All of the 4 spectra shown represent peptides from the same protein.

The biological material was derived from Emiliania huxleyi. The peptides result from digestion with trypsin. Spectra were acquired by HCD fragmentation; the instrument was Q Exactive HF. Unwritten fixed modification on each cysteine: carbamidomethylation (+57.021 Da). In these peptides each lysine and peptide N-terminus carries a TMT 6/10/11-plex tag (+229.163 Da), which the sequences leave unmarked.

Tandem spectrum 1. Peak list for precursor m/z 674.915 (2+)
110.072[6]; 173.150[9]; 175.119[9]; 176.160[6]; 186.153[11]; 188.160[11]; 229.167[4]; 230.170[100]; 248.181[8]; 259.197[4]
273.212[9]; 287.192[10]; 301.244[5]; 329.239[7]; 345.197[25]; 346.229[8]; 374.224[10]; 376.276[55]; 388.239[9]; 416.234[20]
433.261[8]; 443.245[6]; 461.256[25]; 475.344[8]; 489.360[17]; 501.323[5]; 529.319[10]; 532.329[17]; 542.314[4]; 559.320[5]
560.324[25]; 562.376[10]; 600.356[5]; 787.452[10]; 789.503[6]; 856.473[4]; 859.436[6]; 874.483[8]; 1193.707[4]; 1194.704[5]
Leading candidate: GSSVLNSVK
ID confidence: very high, 99%
Peak identities: whole tag at 230.170; a1 at 259.197; b1 at 287.192; a2 at 346.229; b2 at 374.224; y1 at 376.276; a3 at 433.261; b3-H2O at 443.245; b3 at 461.256; y2 at 475.344; a4 at 532.329; b4-H2O at 542.314; b4 at 560.324; y3 at 562.376; b6 at 787.452; y5 at 789.503; b7-H2O at 856.473; b7 at 874.483

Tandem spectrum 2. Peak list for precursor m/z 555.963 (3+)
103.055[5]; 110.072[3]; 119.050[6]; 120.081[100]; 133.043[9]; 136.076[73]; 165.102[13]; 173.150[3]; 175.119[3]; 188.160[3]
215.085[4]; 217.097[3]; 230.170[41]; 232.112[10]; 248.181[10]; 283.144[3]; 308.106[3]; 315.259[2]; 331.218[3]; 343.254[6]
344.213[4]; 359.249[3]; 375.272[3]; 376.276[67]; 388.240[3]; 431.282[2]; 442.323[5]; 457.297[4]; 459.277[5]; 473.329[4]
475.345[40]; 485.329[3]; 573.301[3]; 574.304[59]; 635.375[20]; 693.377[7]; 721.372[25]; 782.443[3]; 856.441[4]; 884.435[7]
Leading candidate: TGADFYFCVK
ID confidence: very high, 99%
Peak identities: imm F at 120.081; imm C(cam) at 133.043; imm Y at 136.076; whole tag at 230.170; internal FC at 308.106; b1 at 331.218; y1-NH3 at 359.249; y1 at 376.276; b2 at 388.240; a3 at 431.282; b3 at 459.277; y2 at 475.345; b4 at 574.304; y3 at 635.375; a5 at 693.377; b5 at 721.372; y4 at 782.443; a6 at 856.441; b6 at 884.435

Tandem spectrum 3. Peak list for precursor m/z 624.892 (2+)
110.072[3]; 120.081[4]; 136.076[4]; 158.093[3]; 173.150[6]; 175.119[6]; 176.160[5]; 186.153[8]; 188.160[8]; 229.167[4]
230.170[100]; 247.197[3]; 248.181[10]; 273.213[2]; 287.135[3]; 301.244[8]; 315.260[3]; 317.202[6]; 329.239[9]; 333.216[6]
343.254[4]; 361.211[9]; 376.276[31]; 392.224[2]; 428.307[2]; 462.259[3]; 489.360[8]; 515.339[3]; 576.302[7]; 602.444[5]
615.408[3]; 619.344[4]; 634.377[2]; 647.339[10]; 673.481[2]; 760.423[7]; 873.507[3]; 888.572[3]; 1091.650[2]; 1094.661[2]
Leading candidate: MTNALIK
ID confidence: very high, 99%
Peak identities: whole tag at 230.170; internal TNA at 287.135; a1 at 333.216; b1 at 361.211; y1 at 376.276; b2 at 462.259; y2 at 489.360; b3 at 576.302; y3 at 602.444; a4 at 619.344; b4 at 647.339; y4 at 673.481; b5 at 760.423; b6 at 873.507; y6 at 888.572

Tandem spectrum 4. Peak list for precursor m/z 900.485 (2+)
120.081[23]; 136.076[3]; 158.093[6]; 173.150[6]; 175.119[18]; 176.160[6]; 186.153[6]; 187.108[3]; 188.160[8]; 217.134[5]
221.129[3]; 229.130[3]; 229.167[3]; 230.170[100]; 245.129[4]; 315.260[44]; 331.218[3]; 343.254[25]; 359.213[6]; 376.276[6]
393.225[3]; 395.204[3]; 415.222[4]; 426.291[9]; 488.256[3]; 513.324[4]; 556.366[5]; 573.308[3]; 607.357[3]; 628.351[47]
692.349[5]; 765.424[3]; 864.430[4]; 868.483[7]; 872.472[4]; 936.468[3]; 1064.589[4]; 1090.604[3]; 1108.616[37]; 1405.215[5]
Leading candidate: IM[Oxidation]SDPFVGTLTFAR
ID confidence: very high, 99%
Peak identities: imm F at 120.081; y1-NH3 at 158.093; y1 at 175.119; y2-NH3 at 229.130; whole tag at 230.170; a1 at 315.260; b1 at 343.254; y3 at 393.225; b2-CH4SO at 426.291; b3-CH4SO at 513.324; y5 at 607.357; b4-CH4SO at 628.351; b4 at 692.349; y7 at 765.424; prec-CH4SO^2+ at 868.483; b6-CH4SO at 872.472; b6 at 936.468; y10-H2O at 1090.604; y10 at 1108.616

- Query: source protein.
  Tr-type G domain-containing protein (EHUX00137_LOCUS10795, A0A7S3RYX1).

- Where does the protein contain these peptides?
  TGADFYFCVK (217-226), IMSDPFVGTLTFAR (393-406), GSSVLNSVK (415-423), MTNALIK (500-506).

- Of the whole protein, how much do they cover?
  The covered part amounts to 40 of 780 residues (5%).